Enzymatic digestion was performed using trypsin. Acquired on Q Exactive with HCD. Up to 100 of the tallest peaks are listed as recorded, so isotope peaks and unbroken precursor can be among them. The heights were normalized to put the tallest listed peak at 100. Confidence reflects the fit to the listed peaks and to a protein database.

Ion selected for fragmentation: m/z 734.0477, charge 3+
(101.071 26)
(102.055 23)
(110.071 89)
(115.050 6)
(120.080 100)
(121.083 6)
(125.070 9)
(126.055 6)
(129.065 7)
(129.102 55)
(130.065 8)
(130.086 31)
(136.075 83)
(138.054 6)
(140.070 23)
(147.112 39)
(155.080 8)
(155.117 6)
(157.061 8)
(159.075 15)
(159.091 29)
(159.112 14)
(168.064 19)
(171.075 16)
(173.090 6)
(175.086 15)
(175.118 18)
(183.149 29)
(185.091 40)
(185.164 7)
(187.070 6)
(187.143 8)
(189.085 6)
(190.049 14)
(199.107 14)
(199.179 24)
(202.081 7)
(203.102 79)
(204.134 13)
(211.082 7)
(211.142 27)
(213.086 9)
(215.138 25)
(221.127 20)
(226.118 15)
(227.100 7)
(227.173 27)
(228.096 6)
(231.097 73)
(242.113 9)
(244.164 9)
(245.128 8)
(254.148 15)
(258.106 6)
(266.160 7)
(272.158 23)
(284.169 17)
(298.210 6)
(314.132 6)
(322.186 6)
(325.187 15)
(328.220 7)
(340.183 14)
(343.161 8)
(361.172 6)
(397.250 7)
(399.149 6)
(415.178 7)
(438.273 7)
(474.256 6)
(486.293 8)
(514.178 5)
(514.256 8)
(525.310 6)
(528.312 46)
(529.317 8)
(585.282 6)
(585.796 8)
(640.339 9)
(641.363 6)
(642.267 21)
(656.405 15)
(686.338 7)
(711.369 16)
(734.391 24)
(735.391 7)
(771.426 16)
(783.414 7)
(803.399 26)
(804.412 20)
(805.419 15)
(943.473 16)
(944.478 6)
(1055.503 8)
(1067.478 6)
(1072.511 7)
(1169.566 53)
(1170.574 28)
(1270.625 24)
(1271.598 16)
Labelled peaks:
147.112,y1 +K
204.134,y2 +G
528.312,y6
656.405,y7 +K
771.426,y8 +D
943.473,y10 +GD
1072.511,y11 +E
1169.566,y12 +P
585.282,y12^2
1270.625,y13 +T
231.097,b2 +TE
129.102,y1-18
130.086,y1-17
1055.503,y11-17
213.086,b2-18
314.132,b3-18
415.178,b4-18
686.338,b7-18
203.102,a2
226.118,internal PGA
254.148,internal SAI-18
272.158,internal SAI
298.210,internal AIL
325.187,internal PGAV
328.220,internal LIT
361.172,internal TTSA
399.149,internal PEGD
514.178,internal PEGDD
642.267,internal PEGDDK
102.055,E immonium
529.317,y6 M+1
944.478,y10 M+1
1170.574,y12 M+1
Peptide: TETTSAILITPEGDDKPGAVGK
Reliability: near certain
Modifications: none
Calculated monoisotopic mass: 2199.1271 Da
Cleavages seen: 10 of 21
Specificity: one end was not made by the enzyme
Residues whose order the peaks leave open: T1-E2, T3-I9, G13-D14, P17-V20